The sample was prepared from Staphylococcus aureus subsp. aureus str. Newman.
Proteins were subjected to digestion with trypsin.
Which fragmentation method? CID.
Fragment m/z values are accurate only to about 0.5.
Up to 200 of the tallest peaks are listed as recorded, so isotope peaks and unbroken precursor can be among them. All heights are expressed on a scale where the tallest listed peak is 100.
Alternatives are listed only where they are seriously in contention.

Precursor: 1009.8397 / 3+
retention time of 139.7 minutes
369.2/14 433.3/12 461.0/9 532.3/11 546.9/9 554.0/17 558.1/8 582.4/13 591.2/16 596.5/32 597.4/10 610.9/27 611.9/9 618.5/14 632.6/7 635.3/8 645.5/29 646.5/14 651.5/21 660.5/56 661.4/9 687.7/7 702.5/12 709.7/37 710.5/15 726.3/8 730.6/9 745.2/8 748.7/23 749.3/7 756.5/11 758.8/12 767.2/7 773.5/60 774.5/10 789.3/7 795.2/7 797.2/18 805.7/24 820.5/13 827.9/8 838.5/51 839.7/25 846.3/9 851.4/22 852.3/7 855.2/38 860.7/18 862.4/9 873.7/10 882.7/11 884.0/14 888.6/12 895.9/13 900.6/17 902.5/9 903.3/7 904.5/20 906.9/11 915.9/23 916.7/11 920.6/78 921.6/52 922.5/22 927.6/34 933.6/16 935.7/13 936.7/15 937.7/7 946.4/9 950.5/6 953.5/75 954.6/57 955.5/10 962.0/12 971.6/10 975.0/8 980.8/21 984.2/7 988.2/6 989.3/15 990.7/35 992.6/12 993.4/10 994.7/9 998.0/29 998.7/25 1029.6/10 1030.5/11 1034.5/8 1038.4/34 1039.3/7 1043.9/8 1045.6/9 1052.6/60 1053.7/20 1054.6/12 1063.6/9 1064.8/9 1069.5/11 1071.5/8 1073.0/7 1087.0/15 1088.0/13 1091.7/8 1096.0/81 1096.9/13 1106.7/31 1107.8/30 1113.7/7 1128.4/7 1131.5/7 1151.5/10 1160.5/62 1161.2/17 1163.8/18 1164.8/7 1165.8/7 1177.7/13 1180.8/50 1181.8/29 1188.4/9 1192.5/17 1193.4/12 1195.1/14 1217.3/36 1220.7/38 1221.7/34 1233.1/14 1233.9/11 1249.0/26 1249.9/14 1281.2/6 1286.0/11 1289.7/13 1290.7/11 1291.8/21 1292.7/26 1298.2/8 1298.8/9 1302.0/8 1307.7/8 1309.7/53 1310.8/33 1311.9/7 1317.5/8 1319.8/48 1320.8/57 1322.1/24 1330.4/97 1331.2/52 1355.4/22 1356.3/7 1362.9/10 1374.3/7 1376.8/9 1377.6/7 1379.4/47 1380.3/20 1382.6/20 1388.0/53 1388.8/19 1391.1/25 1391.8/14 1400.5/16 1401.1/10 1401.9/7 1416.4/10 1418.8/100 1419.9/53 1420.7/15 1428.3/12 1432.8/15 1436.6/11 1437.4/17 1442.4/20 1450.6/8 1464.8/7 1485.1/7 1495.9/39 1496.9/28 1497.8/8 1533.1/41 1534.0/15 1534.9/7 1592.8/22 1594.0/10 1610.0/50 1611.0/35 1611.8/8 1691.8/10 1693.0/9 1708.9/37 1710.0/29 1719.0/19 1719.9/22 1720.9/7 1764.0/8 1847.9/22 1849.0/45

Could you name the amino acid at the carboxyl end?
Lysine, written K.

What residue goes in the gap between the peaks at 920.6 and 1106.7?
The separation is 186.1, consistent with tryptophan (W) at residue mass 186.1.

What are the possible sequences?
RPDYIGAFWNVVNWEKVDELYNATK (0.99)

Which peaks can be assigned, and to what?
1418.8 -> b_12 | 1330.4 -> y_22(2+) | 1096.0 -> b_18(2+) | 920.6 -> b_8 | 953.5 -> y_8 | 1160.5 -> b_19(2+) | 1052.6 -> y_9 | 773.5 -> b_7 | 954.6 -> y_8 M+1 | 660.5 -> b_11(2+) | 1419.9 -> b_12 M+1 | 1309.7 -> y_11 | 1388.0 -> y_23(2+) | 921.6 -> b_8 M+1 | 838.5 -> y_7 | 1610.0 -> y_13 | 1180.8 -> y_10 | 1319.8 -> b_11 | 1495.9 -> y_12 | 1220.7 -> b_10 | 855.2 -> y_14(2+) | 1708.9 -> y_14 | 709.7 -> y_6 or b_12(2+) | 1611.0 -> y_13 M+1 | 1221.7 -> b_10 M+1 | 927.6 -> b_23(3+) | 1038.4 -> b_17(2+) | 1310.8 -> y_11 M+1 | 596.5 -> y_5 | 1106.7 -> b_9 | 645.5 -> b_5 | 1181.8 -> y_10 M+1 | 1710.0 -> y_14 M+1 | 1496.9 -> y_12 M+1 | 610.9 -> b_10(2+) | 1249.0 -> y_21(2+) | 1292.7 -> y_11-17 | 839.7 -> y_7 M+1 | 1391.1 -> b_23(2+) | 748.7 -> y_12(2+) | 1847.9 -> b_15 | 1719.9 -> b_14 M+1 | 1355.4 -> b_22(2+) | 1291.8 -> y_11-18 or a_11 | 904.5 -> y_15(2+) | 1053.7 -> y_9 M+1 | 1719.0 -> b_14 | 1163.8 -> y_19(2+) | 554.0 -> b_9(2+) | 646.5 -> b_5 M+1 | 820.5 -> y_7-18 | 702.5 -> b_6 | 433.3 -> y_4 | 756.5 -> b_7-17 | 1436.6 -> y_24(2+) | 532.3 -> b_4 | 774.5 -> b_7 M+1 | 597.4 -> y_5 M+1 | 902.5 -> b_8-18 | 461.0 -> b_8(2+) | 1034.5 -> y_9-18 | 1298.2 -> b_21(2+) | 1128.4 -> y_18(2+) | 1401.9 -> b_12-17 | 795.2 -> y_20(3+) | 767.2 -> b_13(2+)